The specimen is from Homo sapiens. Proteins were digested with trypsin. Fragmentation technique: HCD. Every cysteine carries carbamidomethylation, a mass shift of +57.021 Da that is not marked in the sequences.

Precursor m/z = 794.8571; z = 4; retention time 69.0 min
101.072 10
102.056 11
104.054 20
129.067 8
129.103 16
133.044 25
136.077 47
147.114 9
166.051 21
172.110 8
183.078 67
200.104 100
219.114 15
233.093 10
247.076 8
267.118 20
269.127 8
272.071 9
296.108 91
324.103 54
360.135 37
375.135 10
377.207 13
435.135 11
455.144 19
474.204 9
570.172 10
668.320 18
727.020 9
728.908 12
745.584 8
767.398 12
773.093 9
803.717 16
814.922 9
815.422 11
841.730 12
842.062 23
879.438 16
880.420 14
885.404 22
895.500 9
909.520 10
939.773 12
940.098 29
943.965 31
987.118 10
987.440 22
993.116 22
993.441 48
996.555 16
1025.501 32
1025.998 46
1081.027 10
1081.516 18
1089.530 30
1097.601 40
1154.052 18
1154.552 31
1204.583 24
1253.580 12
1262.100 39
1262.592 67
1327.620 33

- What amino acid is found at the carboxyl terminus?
  K = lysine.

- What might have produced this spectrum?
  AQCYMDTEQYEEAVRDYEKVYQTEK
Chance of being right: 99%

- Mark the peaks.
  b2+: 200.10
int(CY-CO): 296.11
y20++ isotope: 1262.59
b2-NH3+: 183.08
int(CY): 324.10
Y immonium: 136.08
y16++ isotope: 1026.00
y20++: 1262.10
b3+: 360.14
y21++: 1327.62
y16++: 1025.50
y18++ isotope: 1154.55
y15++: 943.97
y17++: 1089.53
C(cam) immonium: 133.04
y19++: 1204.58
y20+++ isotope: 842.06
y21+++: 885.40
y23+++: 993.12
M immonium: 104.05
int(CYM): 455.14
y5+: 668.32
y18++: 1154.05
y14++: 879.44
y1-H2O+: 129.10
y3+: 377.21
y20-NH3++: 1253.58
y6+: 767.40
y20+++: 841.73
y22+++: 939.77
y13++ isotope: 815.42
E immonium: 102.06
int(CYMD): 570.17
Q immonium: 101.07
y17-NH3++: 1081.03
y13++: 814.92
y7+: 895.50
y1+: 147.11
int(MD): 247.08
a2+: 172.11

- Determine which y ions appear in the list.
  y1, y3, y5, y6, y7, y13, y14, y15, y16, y17, y18, y19, y20, y21, y22 and y23.

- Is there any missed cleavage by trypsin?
  Yes; the enzyme missed 2, after R15 and K19.

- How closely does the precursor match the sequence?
  Calc. m/z 794.8510, error +7.6 ppm.